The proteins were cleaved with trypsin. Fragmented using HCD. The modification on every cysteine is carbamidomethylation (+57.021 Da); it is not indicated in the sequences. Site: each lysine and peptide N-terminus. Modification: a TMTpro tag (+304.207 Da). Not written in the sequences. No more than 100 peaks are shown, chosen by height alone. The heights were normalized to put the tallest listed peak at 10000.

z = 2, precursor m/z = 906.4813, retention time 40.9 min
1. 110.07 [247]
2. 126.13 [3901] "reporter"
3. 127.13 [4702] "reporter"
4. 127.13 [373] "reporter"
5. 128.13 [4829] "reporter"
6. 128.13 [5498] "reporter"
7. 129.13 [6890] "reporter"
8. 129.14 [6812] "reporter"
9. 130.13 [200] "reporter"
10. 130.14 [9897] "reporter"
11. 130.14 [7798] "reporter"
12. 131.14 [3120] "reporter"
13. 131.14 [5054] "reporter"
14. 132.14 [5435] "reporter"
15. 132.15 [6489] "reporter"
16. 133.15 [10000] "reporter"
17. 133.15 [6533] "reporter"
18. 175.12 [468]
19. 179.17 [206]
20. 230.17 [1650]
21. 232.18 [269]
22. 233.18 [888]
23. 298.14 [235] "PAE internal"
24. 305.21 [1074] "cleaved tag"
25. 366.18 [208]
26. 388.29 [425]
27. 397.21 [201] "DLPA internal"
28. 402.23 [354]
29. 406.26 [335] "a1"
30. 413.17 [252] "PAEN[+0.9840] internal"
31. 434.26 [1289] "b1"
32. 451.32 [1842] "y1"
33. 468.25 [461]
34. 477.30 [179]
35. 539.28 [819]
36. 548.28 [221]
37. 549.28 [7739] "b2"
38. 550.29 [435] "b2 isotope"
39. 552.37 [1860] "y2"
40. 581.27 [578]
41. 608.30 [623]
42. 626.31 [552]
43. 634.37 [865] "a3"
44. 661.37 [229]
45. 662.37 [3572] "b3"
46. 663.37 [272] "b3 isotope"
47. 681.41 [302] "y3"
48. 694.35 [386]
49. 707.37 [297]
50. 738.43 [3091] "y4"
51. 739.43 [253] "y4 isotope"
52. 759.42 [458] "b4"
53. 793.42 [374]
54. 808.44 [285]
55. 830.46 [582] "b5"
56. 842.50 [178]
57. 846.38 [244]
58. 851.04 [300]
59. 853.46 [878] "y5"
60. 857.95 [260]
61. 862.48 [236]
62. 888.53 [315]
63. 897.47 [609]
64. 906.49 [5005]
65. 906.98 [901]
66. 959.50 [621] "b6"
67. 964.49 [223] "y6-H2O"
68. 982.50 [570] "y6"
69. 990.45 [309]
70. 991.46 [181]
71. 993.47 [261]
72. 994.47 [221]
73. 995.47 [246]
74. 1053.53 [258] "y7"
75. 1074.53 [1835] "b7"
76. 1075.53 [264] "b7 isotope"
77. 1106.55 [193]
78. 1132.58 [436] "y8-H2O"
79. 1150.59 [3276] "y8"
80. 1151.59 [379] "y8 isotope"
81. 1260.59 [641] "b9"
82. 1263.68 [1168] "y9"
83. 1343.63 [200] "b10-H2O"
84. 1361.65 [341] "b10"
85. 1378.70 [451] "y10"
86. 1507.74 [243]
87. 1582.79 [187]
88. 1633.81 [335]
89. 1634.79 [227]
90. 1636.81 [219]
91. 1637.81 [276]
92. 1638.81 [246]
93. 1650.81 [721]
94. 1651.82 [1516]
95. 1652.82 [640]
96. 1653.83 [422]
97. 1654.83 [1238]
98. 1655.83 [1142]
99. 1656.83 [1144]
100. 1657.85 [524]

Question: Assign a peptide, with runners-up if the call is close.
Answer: EDLPAEN[+0.9840]GETK (firm, 99%)

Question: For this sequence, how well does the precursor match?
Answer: Theoretical m/z = 906.4796, thus error = +1.9 ppm.

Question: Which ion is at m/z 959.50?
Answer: The ion b6 gives the peak at m/z 959.50; it corresponds to the first 6 residues (EDLPAE), charge 1+.